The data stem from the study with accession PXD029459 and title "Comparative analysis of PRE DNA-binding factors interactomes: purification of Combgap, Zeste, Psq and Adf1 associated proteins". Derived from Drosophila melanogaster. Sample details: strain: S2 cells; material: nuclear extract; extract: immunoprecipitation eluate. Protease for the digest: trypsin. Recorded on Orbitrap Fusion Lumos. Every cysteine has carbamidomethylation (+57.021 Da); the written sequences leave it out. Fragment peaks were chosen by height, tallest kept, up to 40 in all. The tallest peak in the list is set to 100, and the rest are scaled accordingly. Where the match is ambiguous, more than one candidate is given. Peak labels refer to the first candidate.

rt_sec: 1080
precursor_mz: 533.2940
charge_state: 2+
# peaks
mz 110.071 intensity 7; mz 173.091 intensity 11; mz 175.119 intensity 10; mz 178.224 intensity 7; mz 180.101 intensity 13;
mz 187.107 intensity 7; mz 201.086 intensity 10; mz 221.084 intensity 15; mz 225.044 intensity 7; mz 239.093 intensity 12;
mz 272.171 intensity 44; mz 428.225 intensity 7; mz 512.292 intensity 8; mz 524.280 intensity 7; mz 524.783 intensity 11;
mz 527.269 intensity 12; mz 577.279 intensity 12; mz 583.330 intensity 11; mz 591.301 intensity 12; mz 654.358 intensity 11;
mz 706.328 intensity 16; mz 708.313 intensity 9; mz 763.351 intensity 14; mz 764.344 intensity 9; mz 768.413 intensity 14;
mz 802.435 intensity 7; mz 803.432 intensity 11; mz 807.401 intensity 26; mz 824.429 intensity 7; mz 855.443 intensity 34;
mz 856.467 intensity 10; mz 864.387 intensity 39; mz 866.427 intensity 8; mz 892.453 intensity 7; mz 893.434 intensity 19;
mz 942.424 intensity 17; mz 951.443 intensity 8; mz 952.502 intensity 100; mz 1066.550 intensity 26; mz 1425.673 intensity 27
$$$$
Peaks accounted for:
mz,ion
110.071,immonium H
175.119,y1
428.225,y8(2+)
512.292,y4
524.280,precursor-18(2+)
524.783,precursor-17(2+)
583.330,y5
654.358,y6
768.413,y7
855.443,y8
952.502,y9
Best candidate: LPSNAASIHR (prob. 99%)
Modifications: none
Elemental formula: C45H76N16O14
Error: +0.7 ppm
Bond coverage: 7 of 9
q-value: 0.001
Protein: Smrter, isoform D (Smr, Q9VYK0)
Species: Drosophila melanogaster
Residues the ladder does not order: S7-H9